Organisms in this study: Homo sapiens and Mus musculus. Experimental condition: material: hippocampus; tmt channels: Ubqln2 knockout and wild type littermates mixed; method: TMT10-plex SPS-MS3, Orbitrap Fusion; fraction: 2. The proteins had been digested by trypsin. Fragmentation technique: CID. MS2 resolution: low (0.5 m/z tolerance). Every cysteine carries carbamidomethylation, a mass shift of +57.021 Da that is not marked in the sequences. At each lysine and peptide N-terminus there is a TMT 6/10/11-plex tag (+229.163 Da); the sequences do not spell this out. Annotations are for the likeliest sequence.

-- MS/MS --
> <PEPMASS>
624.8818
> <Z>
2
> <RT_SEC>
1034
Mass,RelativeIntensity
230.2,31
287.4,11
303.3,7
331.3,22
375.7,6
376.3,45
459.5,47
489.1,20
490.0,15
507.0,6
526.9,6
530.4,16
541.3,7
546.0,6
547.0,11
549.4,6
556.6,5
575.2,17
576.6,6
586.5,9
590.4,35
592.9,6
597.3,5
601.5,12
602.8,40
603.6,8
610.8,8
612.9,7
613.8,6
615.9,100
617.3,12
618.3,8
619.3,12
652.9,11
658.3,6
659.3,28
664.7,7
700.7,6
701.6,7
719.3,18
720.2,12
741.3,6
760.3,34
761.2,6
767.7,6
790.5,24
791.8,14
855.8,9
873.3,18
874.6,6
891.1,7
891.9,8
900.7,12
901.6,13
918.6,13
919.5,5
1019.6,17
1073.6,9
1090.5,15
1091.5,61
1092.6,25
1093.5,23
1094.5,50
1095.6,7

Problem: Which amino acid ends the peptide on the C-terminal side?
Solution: It is lysine (K).

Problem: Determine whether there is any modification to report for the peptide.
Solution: No, there is none to report.

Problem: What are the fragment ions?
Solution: 376.3 y1 +K, 489.1 y2 +I, 590.4 y3 +T, 719.3 y4 +E, 790.5 y5 +A, 918.6 y6 +Q, 331.3 b1 +T, 459.5 b2 +Q, 530.4 b3 +A, 659.3 b4 +E, 760.3 b5 +T, 303.3 a1, 615.9 prec-18(2+), 761.2 b5 13C, 919.5 y6 13C

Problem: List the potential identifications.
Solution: TQAETIK, 0.99

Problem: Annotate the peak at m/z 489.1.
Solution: Assignment for m/z 489.1: y2, i.e. the last 2 residues (IK), charge 1+.